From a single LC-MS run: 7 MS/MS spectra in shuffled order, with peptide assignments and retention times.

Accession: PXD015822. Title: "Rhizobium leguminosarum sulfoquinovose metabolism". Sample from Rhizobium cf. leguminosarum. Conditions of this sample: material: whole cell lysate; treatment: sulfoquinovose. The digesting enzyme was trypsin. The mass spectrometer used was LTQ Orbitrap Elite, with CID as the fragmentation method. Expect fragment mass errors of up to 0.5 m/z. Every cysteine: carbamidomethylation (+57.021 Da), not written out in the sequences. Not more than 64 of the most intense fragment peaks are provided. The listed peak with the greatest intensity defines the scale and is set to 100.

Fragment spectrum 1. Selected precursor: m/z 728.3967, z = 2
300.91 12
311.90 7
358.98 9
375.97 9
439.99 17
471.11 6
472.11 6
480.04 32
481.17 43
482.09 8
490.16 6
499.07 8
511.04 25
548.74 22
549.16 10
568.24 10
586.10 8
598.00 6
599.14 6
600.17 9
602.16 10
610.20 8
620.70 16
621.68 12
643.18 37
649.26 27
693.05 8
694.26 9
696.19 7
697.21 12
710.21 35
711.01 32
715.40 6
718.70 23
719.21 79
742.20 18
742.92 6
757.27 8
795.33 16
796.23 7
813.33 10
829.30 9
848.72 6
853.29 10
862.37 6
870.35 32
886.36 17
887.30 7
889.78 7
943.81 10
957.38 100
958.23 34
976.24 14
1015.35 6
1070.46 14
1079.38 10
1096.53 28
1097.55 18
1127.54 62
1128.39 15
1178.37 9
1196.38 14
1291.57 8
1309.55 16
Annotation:
480.04 y4
643.18 y5
742.20 y6
870.35 y7
957.38 y8
1070.46 y9
1127.54 y10
620.70 y11++
649.26 y12++
499.07 b6
586.10 b7
813.33 b9
1196.38 b12
1309.55 b13
853.29 y7-NH3
481.17 b6-H2O
568.24 b7-H2O
696.19 b8-H2O
697.21 b8-NH3
795.33 b9-H2O
1015.35 b11-H2O
1178.37 b12-H2O
1291.57 b13-H2O
471.11 a6
719.21 precursor-H2O++
482.09 b6-H2O iso1
958.23 y8 iso1
1128.39 y10 iso1
Sequences that fit:
* GTGLGLSQVYGYIK (prob. 0.99)
Eluted at 76.5 min

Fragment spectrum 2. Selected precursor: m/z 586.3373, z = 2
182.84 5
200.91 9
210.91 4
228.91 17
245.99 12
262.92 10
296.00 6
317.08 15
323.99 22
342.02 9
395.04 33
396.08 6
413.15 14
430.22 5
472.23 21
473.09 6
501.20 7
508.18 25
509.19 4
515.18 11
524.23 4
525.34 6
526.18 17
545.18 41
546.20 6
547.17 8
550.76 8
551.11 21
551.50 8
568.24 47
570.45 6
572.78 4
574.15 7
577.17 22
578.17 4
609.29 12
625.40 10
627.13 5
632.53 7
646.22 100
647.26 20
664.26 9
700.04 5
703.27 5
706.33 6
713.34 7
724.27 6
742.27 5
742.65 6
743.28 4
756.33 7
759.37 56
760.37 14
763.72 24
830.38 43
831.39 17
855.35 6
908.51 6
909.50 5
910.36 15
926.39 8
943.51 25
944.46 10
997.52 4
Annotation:
245.99 y2
317.08 y3
430.22 y4
545.18 y5
646.22 y6
759.37 y7
830.38 y8
943.51 y9
472.23 y9++
228.91 b2
342.02 b3
413.15 b4
526.18 b5
627.13 b6
855.35 b8
926.39 b9
997.52 b10
210.91 b2-H2O
323.99 b3-H2O
395.04 b4-H2O
508.18 b5-H2O
609.29 b6-H2O
724.27 b7-H2O
908.51 b9-H2O
200.91 a2
577.17 precursor-H2O++
509.19 b5-H2O iso1
546.20 y5 iso1
647.26 y6 iso1
760.37 y7 iso1
831.39 y8 iso1
944.46 y9 iso1
Sequences that fit:
* EVIALTDIAAR (prob. 0.99)
Eluted at 65.5 min

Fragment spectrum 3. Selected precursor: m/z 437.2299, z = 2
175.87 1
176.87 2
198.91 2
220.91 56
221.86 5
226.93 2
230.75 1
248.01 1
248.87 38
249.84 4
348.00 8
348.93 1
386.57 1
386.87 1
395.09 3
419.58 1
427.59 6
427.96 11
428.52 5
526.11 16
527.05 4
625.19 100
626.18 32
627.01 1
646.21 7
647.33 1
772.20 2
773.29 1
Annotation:
248.01 y2
395.09 y3
526.11 y4
625.19 y5
772.20 y6
248.87 b2
348.00 b3
220.91 a2
427.96 precursor-H2O++
527.05 y4 iso1
773.29 y6 iso1
Sequences that fit:
* TFVMFTK (prob. 0.99)
Eluted at 51.1 min

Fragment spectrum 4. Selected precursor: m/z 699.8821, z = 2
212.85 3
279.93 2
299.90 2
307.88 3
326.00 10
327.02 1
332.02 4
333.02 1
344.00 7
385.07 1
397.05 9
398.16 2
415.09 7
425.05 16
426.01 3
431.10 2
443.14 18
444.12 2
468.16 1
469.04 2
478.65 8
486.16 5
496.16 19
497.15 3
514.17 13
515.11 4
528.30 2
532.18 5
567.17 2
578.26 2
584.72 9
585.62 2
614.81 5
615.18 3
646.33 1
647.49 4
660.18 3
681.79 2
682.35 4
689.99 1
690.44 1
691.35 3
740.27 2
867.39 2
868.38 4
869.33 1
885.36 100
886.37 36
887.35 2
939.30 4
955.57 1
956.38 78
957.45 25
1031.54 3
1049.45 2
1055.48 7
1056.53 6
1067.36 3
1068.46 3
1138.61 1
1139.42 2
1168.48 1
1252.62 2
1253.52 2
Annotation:
332.02 y3
532.18 y5
660.18 y6
885.36 y8
956.38 y9
478.65 y9++
1055.48 y10
528.30 y10++
584.72 y11++
344.00 b3
443.14 b4
514.17 b5
1067.36 b10
868.38 y8-NH3
939.30 y9-NH3
212.85 b2-H2O
326.00 b3-H2O
425.05 b4-H2O
496.16 b5-H2O
415.09 a4
486.16 a5
426.01 b4-H2O iso1
444.12 b4 iso1
869.33 y8-NH3 iso1
886.37 y8 iso1
957.45 y9 iso1
1056.53 y10 iso1
1068.46 b10 iso1
Sequences that fit:
* ETLVAPQQTVANK (prob. 0.99)
Eluted at 31.1 min

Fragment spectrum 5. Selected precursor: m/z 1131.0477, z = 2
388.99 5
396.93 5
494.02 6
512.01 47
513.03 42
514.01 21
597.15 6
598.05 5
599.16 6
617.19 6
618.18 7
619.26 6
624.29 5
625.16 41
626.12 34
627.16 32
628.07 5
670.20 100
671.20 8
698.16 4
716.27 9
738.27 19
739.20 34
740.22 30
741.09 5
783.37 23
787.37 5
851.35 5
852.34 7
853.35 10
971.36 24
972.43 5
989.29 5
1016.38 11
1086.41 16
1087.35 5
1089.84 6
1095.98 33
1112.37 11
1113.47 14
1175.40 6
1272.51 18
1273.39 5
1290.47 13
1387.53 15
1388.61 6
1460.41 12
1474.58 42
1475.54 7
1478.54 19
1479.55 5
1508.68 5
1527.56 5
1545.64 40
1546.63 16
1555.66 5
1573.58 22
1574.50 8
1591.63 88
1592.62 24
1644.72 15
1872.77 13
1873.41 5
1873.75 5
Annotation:
388.99 y4
670.20 y7
783.37 y8
1086.41 y11
1272.51 y12
1387.53 y13
1474.58 y14
738.27 y14++
1545.64 y15
1644.72 y16
617.19 b5
716.27 b6
787.37 b7
989.29 b9
1175.40 b10
1290.47 b11
1478.54 b13
1591.63 b14
1872.77 b17
1527.56 y15-H2O
599.16 b5-H2O
698.16 b6-H2O
1460.41 b13-H2O
1573.58 b14-H2O
971.36 b9-H2O or y10
671.20 y7 iso1
1087.35 y11 iso1
1273.39 y12 iso1
1388.61 y13 iso1
1475.54 y14 iso1
1479.55 b13 iso1
1546.63 y15 iso1
1574.50 b14-H2O iso1
1592.62 b14 iso1
Sequences that fit:
* IECTLVASDWDGMIPALNAGK (prob. 0.99)
Eluted at 101.5 min

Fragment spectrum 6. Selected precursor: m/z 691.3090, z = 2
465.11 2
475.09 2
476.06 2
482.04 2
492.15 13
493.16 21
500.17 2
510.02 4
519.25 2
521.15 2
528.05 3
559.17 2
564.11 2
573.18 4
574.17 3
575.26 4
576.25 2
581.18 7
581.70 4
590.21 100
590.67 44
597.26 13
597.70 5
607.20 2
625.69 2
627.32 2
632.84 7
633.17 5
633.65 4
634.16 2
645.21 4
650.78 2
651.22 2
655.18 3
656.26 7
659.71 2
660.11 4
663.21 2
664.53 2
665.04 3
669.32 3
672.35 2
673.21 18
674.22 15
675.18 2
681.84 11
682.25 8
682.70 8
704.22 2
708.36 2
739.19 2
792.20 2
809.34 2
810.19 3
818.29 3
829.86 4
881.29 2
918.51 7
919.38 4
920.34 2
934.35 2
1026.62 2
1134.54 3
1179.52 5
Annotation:
573.18 y5
818.29 y7
1179.52 y10
590.21 y10++
809.34 b7
Sequences that fit:
* MAPYTNMPDDVK (prob. 0.99)
Eluted at 42.7 min

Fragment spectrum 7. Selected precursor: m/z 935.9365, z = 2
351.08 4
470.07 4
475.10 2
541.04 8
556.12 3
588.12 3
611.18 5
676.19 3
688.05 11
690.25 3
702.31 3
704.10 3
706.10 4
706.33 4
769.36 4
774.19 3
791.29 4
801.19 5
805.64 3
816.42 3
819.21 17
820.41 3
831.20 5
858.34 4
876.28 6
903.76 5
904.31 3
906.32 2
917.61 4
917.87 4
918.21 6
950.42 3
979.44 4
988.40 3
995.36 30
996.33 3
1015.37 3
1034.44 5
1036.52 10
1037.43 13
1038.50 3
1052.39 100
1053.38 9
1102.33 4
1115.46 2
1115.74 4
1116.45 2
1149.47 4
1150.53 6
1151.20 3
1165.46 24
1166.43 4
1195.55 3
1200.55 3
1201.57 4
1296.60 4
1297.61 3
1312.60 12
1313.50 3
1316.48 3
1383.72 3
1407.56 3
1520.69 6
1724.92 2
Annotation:
351.08 y3
611.18 y5
769.36 y7
995.36 y9
1052.39 y10
1165.46 y11
1312.60 y12
1383.72 y13
706.10 b6
819.21 b7
876.28 b8
1102.33 b10
1407.56 b13
1520.69 b14
1034.44 y10-H2O
470.07 b4-H2O
541.04 b5-H2O
688.05 b6-H2O
801.19 b7-H2O
858.34 b8-H2O
791.29 a7
996.33 y9 iso1
1053.38 y10 iso1
1166.43 y11 iso1
1313.50 y12 iso1
Sequences that fit:
* EGWDAFIGPEGTFIGM[+15.9949]K (prob. 0.99)
Eluted at 105.3 min